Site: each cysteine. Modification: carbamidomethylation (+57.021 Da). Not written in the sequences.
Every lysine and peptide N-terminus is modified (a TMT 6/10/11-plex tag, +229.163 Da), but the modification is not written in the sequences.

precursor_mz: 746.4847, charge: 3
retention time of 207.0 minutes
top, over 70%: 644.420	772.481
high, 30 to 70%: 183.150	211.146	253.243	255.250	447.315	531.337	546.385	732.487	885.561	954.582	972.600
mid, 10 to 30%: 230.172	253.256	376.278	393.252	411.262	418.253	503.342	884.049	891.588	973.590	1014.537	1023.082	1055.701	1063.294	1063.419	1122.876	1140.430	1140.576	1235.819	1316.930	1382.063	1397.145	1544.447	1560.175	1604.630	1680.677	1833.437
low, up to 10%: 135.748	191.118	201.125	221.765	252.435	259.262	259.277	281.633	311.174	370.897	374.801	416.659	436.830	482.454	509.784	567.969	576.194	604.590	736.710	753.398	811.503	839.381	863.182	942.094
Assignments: y1 at 376.278; y2 at 447.315; y3 at 546.385; y5 at 732.487; y8 at 1055.701; b2 at 418.253; b3 at 531.337; b4 at 644.420; b5 at 772.481; b6 at 885.561; b7 at 972.600; b7-H2O at 954.582; a3 at 503.342; int PL-CO at 183.150; int SI at 201.125; int PL at 211.146; int LSPL at 411.262; intact tag at 230.172
Assignment: TSIIQLSPLPLLSVVAK
Match confidence: 0.99
Alternative assignments: nothing close
Molecular formula: C99[13C]8H187N21[15N]2O27; Monoisotopic mass: 2236.4176 Da; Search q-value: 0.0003; Order not shown by the fragments: T1-S2, P8-L9, P10-L12, S13-V14

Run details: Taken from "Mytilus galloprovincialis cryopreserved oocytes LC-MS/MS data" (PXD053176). Derived from Mytilus galloprovincialis. Conditions of this sample: material: oocytes; multiplexed conditions: seawater control, DMSO 1.5 M, ethylene glycol 1.5 M, each cryoprotectant with flash freezing or monitored slow freezing; fraction: 8. Proteins were subjected to digestion with trypsin. Spectrometer: LTQ Orbitrap Elite.